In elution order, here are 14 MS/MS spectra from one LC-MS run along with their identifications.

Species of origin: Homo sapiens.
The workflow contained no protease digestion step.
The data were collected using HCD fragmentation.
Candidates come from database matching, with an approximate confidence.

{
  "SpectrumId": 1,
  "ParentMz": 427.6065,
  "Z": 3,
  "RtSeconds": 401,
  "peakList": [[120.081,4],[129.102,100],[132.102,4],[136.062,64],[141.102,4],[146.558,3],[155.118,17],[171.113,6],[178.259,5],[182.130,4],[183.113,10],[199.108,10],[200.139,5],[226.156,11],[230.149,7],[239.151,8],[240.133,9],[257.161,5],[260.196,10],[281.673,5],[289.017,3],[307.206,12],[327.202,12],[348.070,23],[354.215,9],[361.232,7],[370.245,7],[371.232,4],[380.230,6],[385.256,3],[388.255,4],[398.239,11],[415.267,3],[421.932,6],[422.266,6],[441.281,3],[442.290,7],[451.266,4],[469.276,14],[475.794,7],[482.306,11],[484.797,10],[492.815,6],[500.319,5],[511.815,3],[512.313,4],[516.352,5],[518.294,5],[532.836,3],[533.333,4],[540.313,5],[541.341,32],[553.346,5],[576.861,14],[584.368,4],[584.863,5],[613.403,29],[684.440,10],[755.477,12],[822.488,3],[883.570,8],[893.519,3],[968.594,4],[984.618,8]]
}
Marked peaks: 541.341 [y10(2+)], 613.403 [y5], 469.276 [internal PTKAA], 576.861 [y11(2+)], 327.202 [internal PTK], 307.206 [y5(2+)], 755.477 [y7], 398.239 [b4], 482.306 [internal PKQK], 684.440 [y6], 260.196 [y2], 183.113 [b2-NH3], 240.133 [internal AAP], 354.215 [internal PKQ], 883.570 [y8], 984.618 [y9], 370.245 [y3-H2O], 361.232 [y10(3+)], 442.290 [y8(2+)], 492.815 [y9(2+)], 380.230 [b4-H2O], 422.266 [parent-NH3(3+) M+1], 421.932 [parent-NH3(3+)], 200.139 [b2], 516.352 [y4], 371.232 [y3-NH3], 388.255 [y3], 132.102 [y1], 182.130 [b2-H2O], 385.256 [internal KQK]
Call: KAPTKAAPKQKI 0.99
Formula: C58H105N17O15 | Bonds covered: 11 of 11

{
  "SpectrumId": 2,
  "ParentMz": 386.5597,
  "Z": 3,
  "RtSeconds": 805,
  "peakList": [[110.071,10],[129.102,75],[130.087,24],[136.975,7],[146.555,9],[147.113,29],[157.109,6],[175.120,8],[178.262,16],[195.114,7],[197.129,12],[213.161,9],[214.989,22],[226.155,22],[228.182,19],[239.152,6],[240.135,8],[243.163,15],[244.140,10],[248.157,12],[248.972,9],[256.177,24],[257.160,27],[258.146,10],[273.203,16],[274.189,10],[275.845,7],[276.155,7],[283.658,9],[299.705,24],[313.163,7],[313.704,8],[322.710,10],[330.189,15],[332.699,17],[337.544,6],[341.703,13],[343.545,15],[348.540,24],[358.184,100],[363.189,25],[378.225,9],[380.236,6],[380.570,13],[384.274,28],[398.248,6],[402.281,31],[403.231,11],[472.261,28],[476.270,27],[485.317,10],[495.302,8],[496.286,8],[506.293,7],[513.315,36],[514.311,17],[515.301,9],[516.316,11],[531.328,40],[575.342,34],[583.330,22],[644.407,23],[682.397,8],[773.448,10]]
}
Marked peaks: 358.184 [b3], 129.102 [y1-H2O], 575.342 [y5], 147.113 [y1], 476.270 [y4], 363.189 [y3], 130.087 [y1-NH3], 583.330 [b5], 332.699 [b6-H2O(2+)], 330.189 [a3], 341.703 [b6(2+)], 258.146 [y2-H2O], 244.140 [b2], 283.658 [b5-NH3(2+)], 682.397 [b6], 276.155 [y2], 398.248 [b7(2+)]
Call: RSNPKVLSEK 0.99
Formula: C49H88N16O16 | Bonds covered: 7 of 9
Probable co-eluting peptide: RVKELEVRK (3+, m/z 386.24): 256.177 [b2], 384.274 [b3], 402.281 [y3], 513.315 [b4], 531.328 [y4], 644.407 [y5], 773.448 [y6]

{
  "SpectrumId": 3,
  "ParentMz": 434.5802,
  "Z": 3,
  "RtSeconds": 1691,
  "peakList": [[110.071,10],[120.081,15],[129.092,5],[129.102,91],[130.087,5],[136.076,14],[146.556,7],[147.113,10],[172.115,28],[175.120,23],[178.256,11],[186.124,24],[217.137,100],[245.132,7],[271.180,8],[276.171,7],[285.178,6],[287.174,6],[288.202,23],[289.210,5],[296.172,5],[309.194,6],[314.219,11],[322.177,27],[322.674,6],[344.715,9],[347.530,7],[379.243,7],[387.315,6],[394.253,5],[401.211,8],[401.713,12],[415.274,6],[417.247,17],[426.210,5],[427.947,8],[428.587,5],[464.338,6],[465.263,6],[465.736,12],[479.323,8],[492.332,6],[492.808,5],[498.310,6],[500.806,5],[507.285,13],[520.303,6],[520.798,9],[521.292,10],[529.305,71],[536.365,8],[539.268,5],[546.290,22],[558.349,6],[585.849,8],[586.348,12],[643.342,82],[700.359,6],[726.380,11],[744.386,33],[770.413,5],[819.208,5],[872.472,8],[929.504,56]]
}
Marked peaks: 217.137 [a2], 643.342 [y5], 529.305 [y9(2+)], 929.504 [y8], 744.386 [y6], 322.177 [y5(2+)], 186.124 [internal KG], 288.202 [y2], 175.120 [y1], 546.290 [y4], 417.247 [y3], 726.380 [y6-H2O], 314.219 [internal KGK], 520.798 [y9-NH3(2+)], 271.180 [y2-NH3], 585.849 [y10(2+)], 872.472 [y7], 245.132 [b2], 520.303 [y9-H2O(2+)], 465.263 [y8(2+)], 558.349 [b5], 287.174 [internal GKT]
Call: MIKGKTPEEIR 0.99
Formula: C56H100N16O17S | Bonds covered: 10 of 10

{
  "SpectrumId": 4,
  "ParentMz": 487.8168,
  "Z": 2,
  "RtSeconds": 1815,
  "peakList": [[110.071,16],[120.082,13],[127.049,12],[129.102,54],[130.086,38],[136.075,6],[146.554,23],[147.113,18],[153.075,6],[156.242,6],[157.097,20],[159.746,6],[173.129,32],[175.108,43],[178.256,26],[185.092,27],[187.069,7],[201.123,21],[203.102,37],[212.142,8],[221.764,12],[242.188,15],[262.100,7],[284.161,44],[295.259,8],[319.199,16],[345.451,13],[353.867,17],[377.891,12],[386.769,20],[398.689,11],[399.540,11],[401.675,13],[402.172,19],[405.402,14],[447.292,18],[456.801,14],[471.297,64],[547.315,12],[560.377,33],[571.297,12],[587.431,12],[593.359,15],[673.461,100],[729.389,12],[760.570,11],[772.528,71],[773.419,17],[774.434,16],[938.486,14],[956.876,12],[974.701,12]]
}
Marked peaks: 673.461 [y6], 772.528 [y7], 129.102 [y1-H2O], 284.161 [b3-H2O], 175.108 [a2], 130.086 [y1-NH3], 203.102 [b2], 560.377 [y5], 185.092 [b2-H2O], 201.123 [y2-NH3], 386.769 [y7(2+)], 147.113 [y1], 447.292 [y4], 319.199 [y3], 242.188 [internal IK]
Call: TTVLIKTAK 0.99
Formula: C44H83N11O13 | Bonds covered: 6 of 8

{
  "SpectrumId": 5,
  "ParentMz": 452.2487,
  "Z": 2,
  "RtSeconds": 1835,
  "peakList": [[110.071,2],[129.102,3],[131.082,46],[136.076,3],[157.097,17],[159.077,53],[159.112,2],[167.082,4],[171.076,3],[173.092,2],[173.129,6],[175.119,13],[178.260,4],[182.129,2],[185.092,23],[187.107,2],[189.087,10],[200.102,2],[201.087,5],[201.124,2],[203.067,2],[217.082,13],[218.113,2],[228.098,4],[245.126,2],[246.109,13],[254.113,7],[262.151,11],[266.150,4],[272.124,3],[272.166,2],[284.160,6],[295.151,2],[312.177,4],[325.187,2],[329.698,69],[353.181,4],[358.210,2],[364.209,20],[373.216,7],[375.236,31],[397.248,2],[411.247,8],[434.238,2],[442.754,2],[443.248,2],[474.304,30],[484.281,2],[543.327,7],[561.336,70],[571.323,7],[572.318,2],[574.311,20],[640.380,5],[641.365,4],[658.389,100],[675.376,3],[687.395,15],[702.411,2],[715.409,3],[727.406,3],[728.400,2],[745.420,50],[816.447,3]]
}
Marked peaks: 658.389 [y6], 561.336 [y5], 329.698 [y6(2+)], 159.077 [b2], 745.420 [y7], 131.082 [a2], 375.236 [y3], 474.304 [y4], 185.092 [internal SP], 364.209 [y7-H2O(2+)], 157.097 [internal SP-CO], 175.119 [y1], 246.109 [b3], 262.151 [y2], 373.216 [y7(2+)], 543.327 [y5-H2O], 254.113 [internal SPS-H2O], 173.129 [internal IS-CO], 284.160 [internal PSV], 640.380 [y6-H2O], 167.082 [internal SP-H2O], 266.150 [internal PSV-H2O], 641.365 [y6-NH3], 228.098 [b3-H2O], 727.406 [y7-H2O], 272.124 [internal SPS], 245.126 [y2-NH3], 201.124 [internal IS], 159.112 [internal SV-CO], 187.107 [internal SV], 272.166 [y5-H2O(2+)], 358.210 [y3-NH3], 443.248 [parent-H2O(2+)], 397.248 [internal PSVI], 218.113 [a3], 728.400 [y7-NH3]
Call: SASPSVISR 0.99
Formula: C37H66N12O14 | Bonds covered: 7 of 8

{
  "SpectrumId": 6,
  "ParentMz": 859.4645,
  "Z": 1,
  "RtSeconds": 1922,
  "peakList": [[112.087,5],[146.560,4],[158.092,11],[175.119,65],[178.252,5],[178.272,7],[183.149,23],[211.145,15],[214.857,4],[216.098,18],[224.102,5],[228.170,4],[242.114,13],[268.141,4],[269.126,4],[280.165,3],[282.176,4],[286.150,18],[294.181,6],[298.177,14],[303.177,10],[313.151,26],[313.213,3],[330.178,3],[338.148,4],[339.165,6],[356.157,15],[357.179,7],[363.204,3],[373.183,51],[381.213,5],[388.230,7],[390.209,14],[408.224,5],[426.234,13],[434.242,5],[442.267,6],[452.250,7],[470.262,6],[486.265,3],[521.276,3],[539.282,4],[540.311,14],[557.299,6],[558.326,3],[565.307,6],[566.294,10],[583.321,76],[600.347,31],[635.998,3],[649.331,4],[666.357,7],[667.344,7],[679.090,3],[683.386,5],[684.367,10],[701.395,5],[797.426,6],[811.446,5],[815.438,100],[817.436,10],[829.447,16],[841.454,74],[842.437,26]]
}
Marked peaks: 583.321 [y5-NH3], 841.454 [parent-H2O], 175.119 [y1], 600.347 [y5], 842.437 [parent-NH3], 183.149 [internal PI-CO], 216.098 [internal SQ], 211.145 [internal PI], 298.177 [internal PIS], 390.209 [y3], 426.234 [internal PISQ], 303.177 [y2], 684.367 [y6-NH3], 452.250 [b5-H2O], 667.344 [b7-H2O], 357.179 [b4], 442.267 [a5], 339.165 [b4-H2O], 557.299 [b6], 470.262 [b5], 112.087 [R-NH3 immonium], 683.386 [y6-H2O], 701.395 [y6], 539.282 [b6-H2O], 280.165 [internal PIS-H2O], 486.265 [y4-NH3]
Call: ASTPISQR 0.99
Formula: C35H62N12O13 | Bonds covered: 6 of 7

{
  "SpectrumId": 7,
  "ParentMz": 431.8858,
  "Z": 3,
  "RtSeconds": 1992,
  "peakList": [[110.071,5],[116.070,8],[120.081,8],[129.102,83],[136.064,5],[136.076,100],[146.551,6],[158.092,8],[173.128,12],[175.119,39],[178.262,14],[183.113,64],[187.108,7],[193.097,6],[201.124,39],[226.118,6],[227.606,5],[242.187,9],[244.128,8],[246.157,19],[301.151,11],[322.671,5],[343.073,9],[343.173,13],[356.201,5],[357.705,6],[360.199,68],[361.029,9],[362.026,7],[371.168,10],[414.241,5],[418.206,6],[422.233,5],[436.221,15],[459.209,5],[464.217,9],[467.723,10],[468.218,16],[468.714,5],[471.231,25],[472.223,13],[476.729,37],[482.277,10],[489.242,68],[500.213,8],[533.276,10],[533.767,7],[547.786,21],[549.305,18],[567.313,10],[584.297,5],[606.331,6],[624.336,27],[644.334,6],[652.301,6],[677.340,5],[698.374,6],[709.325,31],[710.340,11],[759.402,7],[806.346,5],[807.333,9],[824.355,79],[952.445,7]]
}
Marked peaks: 136.076 [Y immonium], 824.355 [y7], 360.199 [y3], 489.242 [y4], 175.119 [y1], 201.124 [a2], 476.729 [y8(2+)], 709.325 [y6], 624.336 [b6-H2O], 471.231 [y4-H2O], 246.157 [y2], 468.218 [y8-NH3(2+)], 472.223 [y4-NH3], 343.173 [y3-NH3], 301.151 [internal KDG], 567.313 [b5-H2O], 467.723 [b8(2+)], 533.276 [y9(2+)], 807.333 [y7-NH3], 464.217 [internal KDGY], 242.187 [internal IK], 244.128 [internal KD], 158.092 [y1-NH3], 952.445 [y8], 652.301 [y5], 806.346 [y7-H2O], 459.209 [b8-NH3(2+)]
Call: EVIKDGYENAR 0.99
Formula: C55H88N16O20 | Bonds covered: 9 of 10

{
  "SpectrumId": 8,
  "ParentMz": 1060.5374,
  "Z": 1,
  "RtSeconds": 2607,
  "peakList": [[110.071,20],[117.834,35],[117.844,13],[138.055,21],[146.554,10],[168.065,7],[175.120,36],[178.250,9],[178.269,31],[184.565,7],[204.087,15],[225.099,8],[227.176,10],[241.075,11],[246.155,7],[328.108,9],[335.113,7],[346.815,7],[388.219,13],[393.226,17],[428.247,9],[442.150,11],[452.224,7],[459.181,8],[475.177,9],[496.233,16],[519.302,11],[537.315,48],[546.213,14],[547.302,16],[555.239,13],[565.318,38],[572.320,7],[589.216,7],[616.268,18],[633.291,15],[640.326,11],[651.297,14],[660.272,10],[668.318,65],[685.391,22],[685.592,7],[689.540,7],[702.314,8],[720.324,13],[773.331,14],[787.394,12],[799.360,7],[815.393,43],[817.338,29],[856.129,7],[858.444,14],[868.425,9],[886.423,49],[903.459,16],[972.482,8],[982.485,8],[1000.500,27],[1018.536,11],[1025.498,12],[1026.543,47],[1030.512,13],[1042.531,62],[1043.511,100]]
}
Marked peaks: 1043.511 [parent-NH3], 668.318 [b6], 1042.531 [parent-H2O], 886.423 [b8], 537.315 [a5], 815.393 [b7], 565.318 [b5], 175.120 [y1], 817.338 [y7-NH3], 110.071 [H immonium], 616.268 [y5-NH3], 393.226 [y3], 547.302 [b5-H2O], 496.233 [y4], 633.291 [y5], 651.297 [b6-NH3], 720.324 [y6], 787.394 [a7], 442.150 [internal NSHC], 241.075 [internal HC], 640.326 [a6], 227.176 [b2], 475.177 [internal SHCF], 868.425 [b8-H2O], 428.247 [b4], 328.108 [internal SHC], 225.099 [internal SH], 702.314 [y6-H2O], 459.181 [internal HCFA], 246.155 [y2], 452.224 [internal LNSH]
Call: ILNSHCFAR 0.99
Formula: C46H73N15O12S | Bonds covered: 7 of 8

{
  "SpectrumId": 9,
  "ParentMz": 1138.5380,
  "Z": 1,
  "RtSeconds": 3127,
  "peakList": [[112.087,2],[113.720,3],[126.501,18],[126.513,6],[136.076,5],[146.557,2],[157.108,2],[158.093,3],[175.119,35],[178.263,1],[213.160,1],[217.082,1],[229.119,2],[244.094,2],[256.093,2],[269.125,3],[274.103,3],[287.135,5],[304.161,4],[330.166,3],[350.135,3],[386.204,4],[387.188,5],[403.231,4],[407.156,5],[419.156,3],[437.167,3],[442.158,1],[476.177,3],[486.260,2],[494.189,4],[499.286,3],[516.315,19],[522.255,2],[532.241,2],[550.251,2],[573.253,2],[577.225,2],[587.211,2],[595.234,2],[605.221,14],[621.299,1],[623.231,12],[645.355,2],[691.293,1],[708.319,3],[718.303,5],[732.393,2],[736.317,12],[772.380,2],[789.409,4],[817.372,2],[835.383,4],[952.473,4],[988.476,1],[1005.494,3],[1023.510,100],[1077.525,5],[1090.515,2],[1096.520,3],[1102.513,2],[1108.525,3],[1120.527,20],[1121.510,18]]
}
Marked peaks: 1023.510 [y9], 175.119 [y1], 1120.527 [parent-H2O], 516.315 [y4], 1121.510 [parent-NH3], 605.221 [b6-H2O], 623.231 [b6], 736.317 [b7], 136.076 [Y immonium], 407.156 [b4], 718.303 [b7-H2O], 387.188 [internal GSEL], 304.161 [y2], 789.409 [y7], 835.383 [b8], 403.231 [y3], 494.189 [b5], 952.473 [y8], 437.167 [internal YGSE], 350.135 [b3], 1005.494 [y9-H2O], 274.103 [internal GSE], 330.166 [internal SEL], 708.319 [a7], 476.177 [b5-H2O], 817.372 [b8-H2O], 256.093 [internal GSE-H2O], 732.393 [y6], 645.355 [y5], 772.380 [y7-NH3], 229.119 [internal VE], 595.234 [a6], 157.108 [y1-H2O], 112.087 [R-NH3 immonium], 217.082 [internal SE], 213.160 [internal LV]
Call: DAYGSELVER 0.99
Formula: C48H75N13O19 | Bonds covered: 9 of 9

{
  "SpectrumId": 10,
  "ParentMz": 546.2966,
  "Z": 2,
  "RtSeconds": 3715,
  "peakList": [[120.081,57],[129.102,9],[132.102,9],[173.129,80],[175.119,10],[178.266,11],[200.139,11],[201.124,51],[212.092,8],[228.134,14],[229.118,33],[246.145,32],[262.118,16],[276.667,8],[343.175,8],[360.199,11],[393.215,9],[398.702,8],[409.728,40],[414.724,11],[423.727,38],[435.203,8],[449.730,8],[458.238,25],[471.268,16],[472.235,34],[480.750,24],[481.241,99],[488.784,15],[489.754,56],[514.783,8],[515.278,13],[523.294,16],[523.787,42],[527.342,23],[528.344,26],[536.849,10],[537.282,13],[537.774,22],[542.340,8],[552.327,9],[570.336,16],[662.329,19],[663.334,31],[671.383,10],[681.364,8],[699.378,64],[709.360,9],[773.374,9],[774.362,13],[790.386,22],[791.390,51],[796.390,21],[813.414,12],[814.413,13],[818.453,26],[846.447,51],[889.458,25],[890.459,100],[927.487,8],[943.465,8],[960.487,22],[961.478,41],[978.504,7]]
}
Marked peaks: 699.378 [b6], 120.081 [F immonium], 846.447 [b7], 423.727 [b7(2+)], 472.235 [b8-NH3(2+)], 229.118 [y2-NH3], 246.145 [y2], 818.453 [a7], 480.750 [b8(2+)], 960.487 [b8], 570.336 [b5], 471.268 [b4], 488.784 [y8(2+)], 228.134 [y2-H2O], 414.724 [b7-H2O(2+)], 671.383 [a6], 552.327 [b5-H2O], 132.102 [y1], 393.215 [y3], 343.175 [b3], 943.465 [b8-NH3], 542.340 [a5], 276.667 [b5-H2O(2+)], 681.364 [b6-H2O]
Call: DRAKVEFNI 0.99
Formula: C48H78N14O15 | Bonds covered: 7 of 8

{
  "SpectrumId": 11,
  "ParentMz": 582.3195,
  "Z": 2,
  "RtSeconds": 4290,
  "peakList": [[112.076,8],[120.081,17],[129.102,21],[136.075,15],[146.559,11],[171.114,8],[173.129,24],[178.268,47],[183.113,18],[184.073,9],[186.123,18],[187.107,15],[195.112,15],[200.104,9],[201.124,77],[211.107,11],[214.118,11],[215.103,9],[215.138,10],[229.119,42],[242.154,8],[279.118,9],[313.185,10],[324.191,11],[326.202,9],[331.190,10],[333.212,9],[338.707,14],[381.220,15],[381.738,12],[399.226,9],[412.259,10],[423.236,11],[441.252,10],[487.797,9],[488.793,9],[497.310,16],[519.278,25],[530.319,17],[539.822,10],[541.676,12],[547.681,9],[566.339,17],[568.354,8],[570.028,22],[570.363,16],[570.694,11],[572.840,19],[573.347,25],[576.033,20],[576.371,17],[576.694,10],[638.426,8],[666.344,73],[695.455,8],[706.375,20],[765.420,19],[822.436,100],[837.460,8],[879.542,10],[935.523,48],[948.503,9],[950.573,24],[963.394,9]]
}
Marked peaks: 822.436 [y8], 201.124 [a2], 666.344 [y6], 935.523 [y9], 229.119 [b2], 519.278 [y5], 129.102 [y1-H2O], 765.420 [y7], 120.081 [F immonium], 381.220 [b4-H2O], 211.107 [b2-H2O], 324.191 [b3-H2O], 333.212 [y3], 399.226 [b4]
Call: EVIGVFGESVK 0.99
Formula: C53H86N12O17 | Bonds covered: 6 of 10

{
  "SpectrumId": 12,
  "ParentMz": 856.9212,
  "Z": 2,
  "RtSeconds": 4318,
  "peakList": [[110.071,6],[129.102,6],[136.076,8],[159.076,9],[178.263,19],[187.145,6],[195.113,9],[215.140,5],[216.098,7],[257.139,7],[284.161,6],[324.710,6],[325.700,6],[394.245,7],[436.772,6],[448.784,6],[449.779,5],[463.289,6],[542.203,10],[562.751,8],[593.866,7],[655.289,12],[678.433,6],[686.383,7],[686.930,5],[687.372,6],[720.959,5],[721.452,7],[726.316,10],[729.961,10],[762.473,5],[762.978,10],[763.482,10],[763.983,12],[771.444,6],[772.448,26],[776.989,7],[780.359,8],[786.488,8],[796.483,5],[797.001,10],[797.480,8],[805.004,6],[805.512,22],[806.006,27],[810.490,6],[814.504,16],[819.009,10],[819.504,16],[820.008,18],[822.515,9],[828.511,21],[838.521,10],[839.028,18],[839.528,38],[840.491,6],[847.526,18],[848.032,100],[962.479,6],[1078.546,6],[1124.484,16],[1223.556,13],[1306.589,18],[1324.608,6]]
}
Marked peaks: 1306.589 [b12-H2O], 1124.484 [b10], 1223.556 [b11], 562.751 [b10(2+)], 216.098 [b2], 686.383 [y7-H2O], 110.071 [H immonium], 1324.608 [b12]
Call: NTEPHSITEDVTISAV 0.90
Formula: C72H117N19O29 | Bonds covered: 4 of 15

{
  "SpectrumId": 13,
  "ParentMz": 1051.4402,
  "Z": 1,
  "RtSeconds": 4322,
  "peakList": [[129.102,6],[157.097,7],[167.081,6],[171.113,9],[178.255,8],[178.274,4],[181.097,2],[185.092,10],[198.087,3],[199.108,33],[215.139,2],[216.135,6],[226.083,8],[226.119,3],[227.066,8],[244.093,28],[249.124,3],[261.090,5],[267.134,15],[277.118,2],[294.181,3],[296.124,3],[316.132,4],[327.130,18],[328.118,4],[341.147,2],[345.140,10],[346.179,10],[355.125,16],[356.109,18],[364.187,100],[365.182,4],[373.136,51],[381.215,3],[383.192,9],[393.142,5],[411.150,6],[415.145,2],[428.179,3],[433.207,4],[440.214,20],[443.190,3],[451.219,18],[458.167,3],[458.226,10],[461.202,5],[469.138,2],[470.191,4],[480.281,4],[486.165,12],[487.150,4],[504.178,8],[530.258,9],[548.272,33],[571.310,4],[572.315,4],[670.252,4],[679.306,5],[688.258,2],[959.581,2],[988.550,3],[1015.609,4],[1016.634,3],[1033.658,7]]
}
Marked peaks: 364.187 [y3], 373.136 [b3], 199.108 [internal PT], 548.272 [y5], 244.093 [b2], 451.219 [y4], 267.134 [y2], 486.165 [b4-H2O], 346.179 [y3-H2O], 345.140 [a3], 185.092 [internal PS], 171.113 [internal PT-CO], 530.258 [y5-H2O], 383.192 [internal PSPT], 504.178 [b4], 157.097 [internal PS-CO], 167.081 [internal PS-H2O], 261.090 [internal EM], 679.306 [y6], 433.207 [y4-H2O], 670.252 [b6-H2O], 487.150 [b4-NH3], 316.132 [internal MPS], 249.124 [y2-H2O], 181.097 [internal PT-H2O], 688.258 [b6]
Call: QDEMPSPTF 0.99
Formula: C45H66N10O17S | Bonds covered: 6 of 8

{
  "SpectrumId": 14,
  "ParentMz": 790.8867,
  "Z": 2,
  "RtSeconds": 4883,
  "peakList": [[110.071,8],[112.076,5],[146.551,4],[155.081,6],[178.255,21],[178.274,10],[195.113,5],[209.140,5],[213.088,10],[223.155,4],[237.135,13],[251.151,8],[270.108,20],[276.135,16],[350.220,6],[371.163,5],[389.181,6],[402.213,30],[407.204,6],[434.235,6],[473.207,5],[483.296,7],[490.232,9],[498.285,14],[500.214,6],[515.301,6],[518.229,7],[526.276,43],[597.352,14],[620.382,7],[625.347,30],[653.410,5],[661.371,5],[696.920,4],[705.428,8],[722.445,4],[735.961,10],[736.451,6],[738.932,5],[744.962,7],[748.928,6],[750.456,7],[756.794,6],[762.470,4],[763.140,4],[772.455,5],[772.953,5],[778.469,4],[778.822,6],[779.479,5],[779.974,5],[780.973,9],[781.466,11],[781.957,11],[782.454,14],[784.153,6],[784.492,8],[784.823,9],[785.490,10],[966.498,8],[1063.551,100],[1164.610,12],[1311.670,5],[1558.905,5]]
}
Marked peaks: 1063.551 [y10], 270.108 [b3], 1164.610 [y11], 490.232 [a5], 966.498 [y9], 518.229 [b5], 434.235 [y4], 500.214 [b5-H2O], 155.081 [b2], 1311.670 [y12]
Call: GPDFTPSFANLGRTT 0.99
Formula: C70H105N19O23 | Bonds covered: 6 of 14